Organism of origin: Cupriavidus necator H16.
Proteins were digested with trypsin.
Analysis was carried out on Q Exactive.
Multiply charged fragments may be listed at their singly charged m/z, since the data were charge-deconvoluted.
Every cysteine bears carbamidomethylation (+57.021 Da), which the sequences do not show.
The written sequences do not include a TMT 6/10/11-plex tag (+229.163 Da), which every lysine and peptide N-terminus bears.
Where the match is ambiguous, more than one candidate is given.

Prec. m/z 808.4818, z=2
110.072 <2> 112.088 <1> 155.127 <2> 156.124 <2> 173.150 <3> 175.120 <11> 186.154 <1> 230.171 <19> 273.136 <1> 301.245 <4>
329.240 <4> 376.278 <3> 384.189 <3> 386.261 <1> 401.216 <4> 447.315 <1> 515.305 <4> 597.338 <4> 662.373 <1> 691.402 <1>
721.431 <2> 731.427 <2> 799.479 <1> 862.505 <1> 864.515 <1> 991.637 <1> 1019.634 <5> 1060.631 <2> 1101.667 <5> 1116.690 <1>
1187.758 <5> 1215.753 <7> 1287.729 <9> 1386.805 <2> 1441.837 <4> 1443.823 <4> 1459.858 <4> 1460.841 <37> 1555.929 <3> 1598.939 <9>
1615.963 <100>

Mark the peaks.
112.088 -> imm. R-NH3 | 175.120 -> y1 | 230.171 -> whole tag | 301.245 -> a1 | 329.240 -> b1 | 384.189 -> y3-NH3 | 386.261 -> b2 | 401.216 -> y3 | 515.305 -> b3 | 597.338 -> y5 | 662.373 -> b4 | 691.402 -> internal-GEFK | 721.431 -> b9++ | 731.427 -> internal-EFKP | 799.479 -> prec-H2O++ | 991.637 -> a5 | 1019.634 -> b5 | 1101.667 -> y7 | 1116.690 -> b6 | 1187.758 -> a7 | 1215.753 -> b7 | 1287.729 -> y9 | 1615.963 -> prec

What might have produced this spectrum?
VGEFKPVPER
ID confidence: confident
Not ruled out: n/a

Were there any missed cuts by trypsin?
Missed cleavages: none.

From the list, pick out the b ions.
b1, b2, b3, b4, b5, b6, b7 and b9.

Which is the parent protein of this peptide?
Cytochrome b (qcrB, Q0K6A6), residues 452 to 461.

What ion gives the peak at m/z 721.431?
The peak at m/z 721.431 is b9++: the first 9 residues (VGEFKPVPE), charge 2+.